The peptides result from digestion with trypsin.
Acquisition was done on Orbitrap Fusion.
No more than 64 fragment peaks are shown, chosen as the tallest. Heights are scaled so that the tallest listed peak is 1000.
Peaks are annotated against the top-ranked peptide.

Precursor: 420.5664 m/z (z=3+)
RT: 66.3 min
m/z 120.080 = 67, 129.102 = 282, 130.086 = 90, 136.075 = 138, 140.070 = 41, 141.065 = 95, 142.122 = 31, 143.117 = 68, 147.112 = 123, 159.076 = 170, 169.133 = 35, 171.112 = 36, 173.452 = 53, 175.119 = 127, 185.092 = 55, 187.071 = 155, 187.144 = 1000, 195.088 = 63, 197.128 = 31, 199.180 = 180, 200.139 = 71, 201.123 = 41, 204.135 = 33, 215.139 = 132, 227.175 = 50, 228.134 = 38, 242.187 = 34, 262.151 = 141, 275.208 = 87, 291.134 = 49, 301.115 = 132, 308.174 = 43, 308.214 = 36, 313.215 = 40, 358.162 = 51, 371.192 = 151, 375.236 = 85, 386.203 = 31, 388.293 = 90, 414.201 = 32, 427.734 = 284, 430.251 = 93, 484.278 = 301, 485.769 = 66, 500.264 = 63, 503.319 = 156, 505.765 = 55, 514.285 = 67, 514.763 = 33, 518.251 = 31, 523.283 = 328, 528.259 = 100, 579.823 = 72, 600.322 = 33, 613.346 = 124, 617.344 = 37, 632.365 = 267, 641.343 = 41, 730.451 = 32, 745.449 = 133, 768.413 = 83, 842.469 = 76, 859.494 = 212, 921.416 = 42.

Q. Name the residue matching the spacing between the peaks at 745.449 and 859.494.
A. The step is 114.045; asparagine (N) has residue mass 114.043 and matches it.

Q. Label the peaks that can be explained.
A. 129.102: y1-H2O; 130.086: y1-NH3; 143.117: internal LG-CO; 147.112: y1; 159.076: internal GE-CO; 171.112: internal LG; 187.071: internal GE; 187.144: a2; 197.128: b2-H2O; 200.139: internal NL-CO; 215.139: b2; 228.134: internal NL; 242.187: internal LK; 275.208: y2; 301.115: internal GEN; 308.174: y5-NH3++; 358.162: internal LED; 388.293: y3; 414.201: internal LGEN; 430.251: y7++; 485.769: y8-H2O++; 503.319: y4; 514.285: y9-H2O++; 514.763: y9-NH3++; 523.283: y9++; 579.823: y10++; 632.365: y5; 745.449: y6; 842.469: y7-NH3; 859.494: y7

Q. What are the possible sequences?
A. TLGENLEDLKK
Posterior probability: 99%

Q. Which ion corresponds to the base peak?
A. Assignment for m/z 187.144: a2, i.e. the first 2 residues (TL), charge 1+, minus CO.

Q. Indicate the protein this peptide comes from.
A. Putative dihydroxy-acid dehydratase (CLOSTASPAR_00035, C0CSU1, [Clostridium] asparagiforme), residues 354 to 364 (not unique: other genes encoding it, 1).

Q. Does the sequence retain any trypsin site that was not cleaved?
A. Uncut after K10; total 1.